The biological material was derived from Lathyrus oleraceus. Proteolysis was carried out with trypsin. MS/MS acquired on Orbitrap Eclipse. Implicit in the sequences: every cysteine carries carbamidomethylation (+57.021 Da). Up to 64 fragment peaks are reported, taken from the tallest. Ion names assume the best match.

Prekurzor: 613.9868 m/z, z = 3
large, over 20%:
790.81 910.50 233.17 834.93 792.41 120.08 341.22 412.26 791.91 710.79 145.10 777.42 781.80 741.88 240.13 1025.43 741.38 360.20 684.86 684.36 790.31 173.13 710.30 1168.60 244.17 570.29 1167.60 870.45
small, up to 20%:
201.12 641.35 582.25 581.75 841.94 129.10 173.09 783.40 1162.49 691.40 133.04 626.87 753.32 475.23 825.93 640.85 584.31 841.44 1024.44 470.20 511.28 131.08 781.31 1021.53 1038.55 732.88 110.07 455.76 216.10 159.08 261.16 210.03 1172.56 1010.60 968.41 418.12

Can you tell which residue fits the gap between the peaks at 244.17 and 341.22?
Observed difference: 97.05. Matching residue: proline (P). Residue mass: 97.05.

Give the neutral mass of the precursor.
Using (m/z − 1.00728) × 3, the mass is 1838.939 Da.

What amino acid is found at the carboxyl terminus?
K, that is, lysine.

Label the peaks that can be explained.
y2+ 244.17, y3+ 341.22, y4+ 412.26, y9+ 910.50, y9++ 455.76, y11+ 1167.60, y11++ 584.31, y12++ 640.85, y13++ 684.36, y14++ 741.38, y15++ 791.91, y16++ 841.44, b2+ 159.08, y1-H2O+ 129.10, y10-NH3+ 1021.53, y10-NH3++ 511.28, y14-NH3++ 732.88, y15-NH3++ 783.40, b3-H2O+ 240.13, a2+ 131.08, internal PSKADA 570.29, y12++ M+1 641.35, y13++ M+1 684.86, y14++ M+1 741.88, y15++ M+1 792.41, y16++ M+1 841.94, y11+ M+1 1168.60

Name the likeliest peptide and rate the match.
GTVTNSIEQPSKADAPPK
Assignment confidence: 0.99
Next best: -

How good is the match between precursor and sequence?
Theoretical m/z = 613.9864, thus error = +0.6 ppm.

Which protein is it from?
Transmembrane protein (KIW84_042992, A0A9D4XG29, Pisum sativum), residues 99 to 116.